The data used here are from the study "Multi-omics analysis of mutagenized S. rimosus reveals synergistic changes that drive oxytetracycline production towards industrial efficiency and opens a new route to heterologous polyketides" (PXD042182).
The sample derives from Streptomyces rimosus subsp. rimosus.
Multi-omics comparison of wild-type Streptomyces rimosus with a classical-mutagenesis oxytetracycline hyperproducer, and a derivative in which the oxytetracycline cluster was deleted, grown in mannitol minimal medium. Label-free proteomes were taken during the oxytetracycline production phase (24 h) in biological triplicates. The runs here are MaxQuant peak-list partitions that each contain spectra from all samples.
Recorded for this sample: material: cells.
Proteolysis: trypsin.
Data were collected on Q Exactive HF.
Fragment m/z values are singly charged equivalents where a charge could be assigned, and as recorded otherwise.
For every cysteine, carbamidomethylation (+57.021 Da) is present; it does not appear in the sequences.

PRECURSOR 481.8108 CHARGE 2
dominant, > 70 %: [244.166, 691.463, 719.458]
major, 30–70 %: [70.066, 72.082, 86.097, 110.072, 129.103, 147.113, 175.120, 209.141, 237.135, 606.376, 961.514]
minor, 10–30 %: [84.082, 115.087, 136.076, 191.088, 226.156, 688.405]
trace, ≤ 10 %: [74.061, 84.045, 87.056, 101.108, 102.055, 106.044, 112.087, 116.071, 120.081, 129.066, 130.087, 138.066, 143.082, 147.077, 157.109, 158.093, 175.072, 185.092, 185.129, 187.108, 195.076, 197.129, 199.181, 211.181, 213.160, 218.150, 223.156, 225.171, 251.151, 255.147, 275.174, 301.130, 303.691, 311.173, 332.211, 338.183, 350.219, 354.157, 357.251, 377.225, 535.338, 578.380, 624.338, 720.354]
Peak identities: 147.113 y1, 244.166 y2, 357.251 y3, 535.338 b5, 606.376 b6, 303.691 b6++, 719.458 b7, 129.103 y1-H2O, 130.087 y1-NH3, 226.156 y2-H2O, 237.135 b2-NH3, 350.219 b3-NH3, 578.380 a6, 691.463 a7, 115.087 int(AA-CO), 143.082 int(AA), 185.129 int(AL), 70.066 immonium P, 84.082 immonium K-NH3, 86.097 immonium L/I, 101.108 immonium K, 112.087 immonium R-NH3
Putative IDs:
1. RPIPAALPK (0.98)
PTMs: none | Molecular formula: C45H79N13O10 | Precursor mass error: -0.2 ppm | Explained intensity: 63% | Cleavages seen: 4 of 8 | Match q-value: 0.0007 | Protein: Uncharacterized protein (SRIMR7_13750, A0ABY3YZR9) | Location: 172-180 | Protein's organism: Streptomyces rimosus | Neutral mass: 961.607 Da | Residues whose order the peaks leave open: R1-A5